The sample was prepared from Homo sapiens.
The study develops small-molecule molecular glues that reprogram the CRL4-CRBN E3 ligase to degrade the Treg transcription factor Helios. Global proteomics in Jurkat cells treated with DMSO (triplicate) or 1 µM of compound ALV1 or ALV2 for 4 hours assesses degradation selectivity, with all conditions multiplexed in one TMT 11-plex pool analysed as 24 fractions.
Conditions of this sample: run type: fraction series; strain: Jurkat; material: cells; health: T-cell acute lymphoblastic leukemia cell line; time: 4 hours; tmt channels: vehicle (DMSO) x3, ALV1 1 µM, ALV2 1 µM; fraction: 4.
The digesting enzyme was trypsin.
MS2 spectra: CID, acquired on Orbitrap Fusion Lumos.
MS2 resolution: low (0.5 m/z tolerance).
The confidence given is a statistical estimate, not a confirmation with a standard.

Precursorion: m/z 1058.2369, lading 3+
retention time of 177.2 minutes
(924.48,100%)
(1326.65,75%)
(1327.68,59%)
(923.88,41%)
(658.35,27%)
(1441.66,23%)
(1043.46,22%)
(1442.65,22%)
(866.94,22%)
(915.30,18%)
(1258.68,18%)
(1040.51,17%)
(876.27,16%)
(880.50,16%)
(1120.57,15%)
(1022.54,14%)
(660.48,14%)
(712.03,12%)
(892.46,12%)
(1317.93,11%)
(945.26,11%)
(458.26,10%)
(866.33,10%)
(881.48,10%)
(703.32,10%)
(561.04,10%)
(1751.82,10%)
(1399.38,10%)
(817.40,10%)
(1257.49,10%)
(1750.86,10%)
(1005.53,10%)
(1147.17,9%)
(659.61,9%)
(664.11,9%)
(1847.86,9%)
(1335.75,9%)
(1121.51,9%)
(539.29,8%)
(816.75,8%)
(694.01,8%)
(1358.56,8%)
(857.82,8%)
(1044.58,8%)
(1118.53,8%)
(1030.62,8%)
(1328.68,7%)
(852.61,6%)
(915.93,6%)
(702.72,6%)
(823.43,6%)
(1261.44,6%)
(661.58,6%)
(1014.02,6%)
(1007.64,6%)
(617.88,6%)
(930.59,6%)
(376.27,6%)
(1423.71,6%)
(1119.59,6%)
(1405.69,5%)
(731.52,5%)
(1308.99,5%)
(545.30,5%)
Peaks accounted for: 376.27 is y1 | 660.48 is y4 | 823.43 is y5 | 880.50 is y6 | 1043.46 is y7 | 1326.65 is y10 | 664.11 is y10(2+) | 1441.66 is y11 | 1750.86 is y14 | 876.27 is y14(2+) | 1358.56 is y23(2+) | 458.26 is b2 | 545.30 is b3 | 658.35 is b4 | 892.46 is b6 | 1005.53 is b7 | 1120.57 is b8 | 561.04 is b8(2+) | 617.88 is b9(2+) | 712.03 is b11(2+) | 817.40 is b13(2+) | 866.33 is b14(2+) | 924.48 is b15(2+) | 1147.17 is b19(2+) | 1399.38 is b24(2+) | 1423.71 is y11-H2O | 1405.69 is b11-NH3 | 661.58 is y4 M+1 | 881.48 is y6 M+1 | 1044.58 is y7 M+1 | 1121.51 is b8 M+1 | 1327.68 is y10 M+1 | 1442.65 is y11 M+1 | 1751.82 is y14 M+1
Best hit: (tmt)-IDSIPHLN(deam)NSTPLVDPSVYGYGVQK(tmt)
Confidence: 0.75
Competing matches: (tmt)-IDSIPHLNN(deam)STPLVDPSVYGYGVQK(tmt) (0.20)
The doubt is over which residue is modified.
Protein's organism: Homo sapiens
Measured neutral mass: 3171.689 Da